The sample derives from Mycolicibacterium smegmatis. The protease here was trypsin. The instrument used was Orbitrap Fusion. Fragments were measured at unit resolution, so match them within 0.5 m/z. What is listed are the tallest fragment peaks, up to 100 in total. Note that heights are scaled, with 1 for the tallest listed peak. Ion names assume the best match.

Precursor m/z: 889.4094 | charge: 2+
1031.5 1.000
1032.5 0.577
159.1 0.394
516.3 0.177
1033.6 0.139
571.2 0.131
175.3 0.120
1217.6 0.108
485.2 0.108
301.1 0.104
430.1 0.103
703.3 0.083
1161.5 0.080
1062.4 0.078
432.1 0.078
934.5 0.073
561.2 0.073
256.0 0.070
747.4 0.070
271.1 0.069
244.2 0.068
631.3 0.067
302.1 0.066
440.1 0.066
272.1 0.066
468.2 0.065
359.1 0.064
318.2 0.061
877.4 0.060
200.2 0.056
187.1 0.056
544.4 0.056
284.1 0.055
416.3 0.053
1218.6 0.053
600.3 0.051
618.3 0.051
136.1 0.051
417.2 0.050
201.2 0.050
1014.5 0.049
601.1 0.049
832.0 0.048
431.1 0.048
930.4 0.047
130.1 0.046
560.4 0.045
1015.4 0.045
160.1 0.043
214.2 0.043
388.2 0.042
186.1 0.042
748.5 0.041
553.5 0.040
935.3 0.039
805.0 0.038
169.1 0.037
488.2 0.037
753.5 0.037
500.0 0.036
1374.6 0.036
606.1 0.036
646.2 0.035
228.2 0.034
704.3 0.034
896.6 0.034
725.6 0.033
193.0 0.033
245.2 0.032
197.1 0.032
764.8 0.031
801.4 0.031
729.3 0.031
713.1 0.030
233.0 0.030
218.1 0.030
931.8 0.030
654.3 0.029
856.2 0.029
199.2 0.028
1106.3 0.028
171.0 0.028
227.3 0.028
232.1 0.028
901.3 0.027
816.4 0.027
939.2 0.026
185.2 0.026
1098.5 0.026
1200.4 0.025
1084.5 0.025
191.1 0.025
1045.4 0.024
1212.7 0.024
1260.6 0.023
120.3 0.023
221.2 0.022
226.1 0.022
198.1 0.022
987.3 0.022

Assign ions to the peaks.
136.1 = Y immonium, 159.1 = W immonium, 175.3 = y1, 244.2 = y2-18, 301.1 = y3-18, 430.1 = b4, 516.3 = y10^2+, 560.4 = y5, 561.2 = b5, 729.3 = b6-18, 747.4 = b6, 748.5 = b6 isotope, 877.4 = y8, 901.3 = b8, 934.5 = y9, 935.3 = y9 isotope, 1014.5 = y10-17, 1031.5 = y10, 1032.5 = y10 isotope, 1161.5 = b10, 1217.6 = y11

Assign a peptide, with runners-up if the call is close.
1. AGWDMWPGPYGQLGSR [0.98]

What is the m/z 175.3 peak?
mz=175.3; ion=y1; description=the last residue (R), charge 1+

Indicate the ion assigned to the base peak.
The signal at m/z 1031.5 is annotated y10: the last 10 residues (PGPYGQLGSR), charge 1+.

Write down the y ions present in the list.
y1, y5, y8, y9, y10 and y11.